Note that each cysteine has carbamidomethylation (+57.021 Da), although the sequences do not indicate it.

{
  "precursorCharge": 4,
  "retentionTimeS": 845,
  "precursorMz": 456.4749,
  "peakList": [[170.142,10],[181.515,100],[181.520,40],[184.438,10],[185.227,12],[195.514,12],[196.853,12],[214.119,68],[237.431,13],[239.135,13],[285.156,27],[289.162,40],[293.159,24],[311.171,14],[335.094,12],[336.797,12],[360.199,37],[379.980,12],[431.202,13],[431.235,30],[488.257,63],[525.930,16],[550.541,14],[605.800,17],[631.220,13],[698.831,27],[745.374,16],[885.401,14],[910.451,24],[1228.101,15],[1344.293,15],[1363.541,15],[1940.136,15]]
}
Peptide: AAAAAAADDGKGGPGGPGAAGGR [fairly confident]
Modifications: none | Chemical formula: C73H119N27O28 | Monoisotopic mass: 1821.8718 Da | Error: -0.7 ppm | Share of listed intensity explained: 46% | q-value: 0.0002 | Protein match: Uncharacterized protein (CHLRE_09g395769v5, A0A2K3DEL0) | Species: Chlamydomonas reinhardtii | Observed mass: 1821.870 Da | Order not shown by the fragments: A7-D8, D9-K11, G12-G16, G21-R23
Matched peaks:
| m/z | ion |
|---|---|
| 214.119 | b_3 |
| 285.156 | b_4 |
| 289.162 | y_3 |
| 293.159 | y_7 2+ |
| 360.199 | y_4 |
| 431.235 | y_5 |
| 488.257 | y_6 |
| 605.800 | y_15 2+ |
| 698.831 | y_17 2+ |
| 910.451 | y_12 |

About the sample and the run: The specimen is from Chlamydomonas reinhardtii. Experimental condition: strain: CC-4422 (dhc1b-3, mt+); genotype: dhc1b-3 temperature-sensitive dynein-2 heavy chain mutant; material: cilia; treatment: 34 °C for 10 hours, in situ DSSO cross-linking; medium: Tris-acetate-phosphate (TAP); extract: DSSO cross-linked peptides, size exclusion chromatography fraction; fraction: SEC C4. The proteins underwent trypsin digestion. Spectra were acquired on Orbitrap Eclipse.